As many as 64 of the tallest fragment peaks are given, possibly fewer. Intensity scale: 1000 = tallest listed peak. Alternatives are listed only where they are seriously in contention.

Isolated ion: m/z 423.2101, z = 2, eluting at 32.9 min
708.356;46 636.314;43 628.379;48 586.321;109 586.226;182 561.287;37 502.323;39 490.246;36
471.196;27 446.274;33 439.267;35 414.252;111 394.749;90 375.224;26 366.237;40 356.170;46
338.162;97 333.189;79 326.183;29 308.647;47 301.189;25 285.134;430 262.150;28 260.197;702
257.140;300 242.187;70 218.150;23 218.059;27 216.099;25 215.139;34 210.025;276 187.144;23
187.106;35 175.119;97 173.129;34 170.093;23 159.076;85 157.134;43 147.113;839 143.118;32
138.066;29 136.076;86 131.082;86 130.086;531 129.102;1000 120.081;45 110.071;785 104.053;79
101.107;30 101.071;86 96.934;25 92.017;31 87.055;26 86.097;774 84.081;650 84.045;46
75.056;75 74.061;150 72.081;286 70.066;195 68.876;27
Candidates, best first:
1. HFAN[Deamidated]DIK (99%)
Modified residues: deamidation on N4 | Calculated monoisotopic mass: 844.4079 Da | Mass error: -2.7 ppm | Share of listed intensity explained: 71% | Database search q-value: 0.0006 | From protein: Protein smoothened (smo, P91682) | Measured neutral mass: 844.406 Da | Order not fixed by the main ion series: none
Fragment annotation:
708.356;46(y6) 636.314;43(?) 628.379;48(?) 586.321;109(?) 586.226;182(b5) 561.287;37(y5) 502.323;39(?) 490.246;36(y4)
471.196;27(b4) 446.274;33(?) 439.267;35(?) 414.252;111(?) 394.749;90(?) 375.224;26(y3) 366.237;40(?) 356.170;46(b3)
338.162;97(b3-H2O) 333.189;79(?) 326.183;29(?) 308.647;47(?) 301.189;25(?) 285.134;430(b2) 262.150;28(?) 260.197;702(y2)
257.140;300(a2) 242.187;70(y2-H2O) 218.150;23(?) 218.059;27(?) 216.099;25(?) 215.139;34(?) 210.025;276(?) 187.144;23(?)
187.106;35(?) 175.119;97(?) 173.129;34(?) 170.093;23(?) 159.076;85(?) 157.134;43(?) 147.113;839(y1) 143.118;32(?)
138.066;29(?) 136.076;86(?) 131.082;86(?) 130.086;531(y1-NH3) 129.102;1000(y1-H2O) 120.081;45(imm F) 110.071;785(imm H) 104.053;79(?)
101.107;30(imm K) 101.071;86(?) 96.934;25(?) 92.017;31(?) 87.055;26(?) 86.097;774(imm L/I) 84.081;650(imm K-NH3) 84.045;46(?)
75.056;75(?) 74.061;150(?) 72.081;286(?) 70.066;195(?) 68.876;27(?)

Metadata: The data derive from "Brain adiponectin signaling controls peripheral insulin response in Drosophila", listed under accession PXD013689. The biological material was derived from Drosophila melanogaster. The sample: material: whole larvae lysate; extract: anti-Myc immunoprecipitation. The proteins had been digested by trypsin. Analysis was carried out on Q Exactive.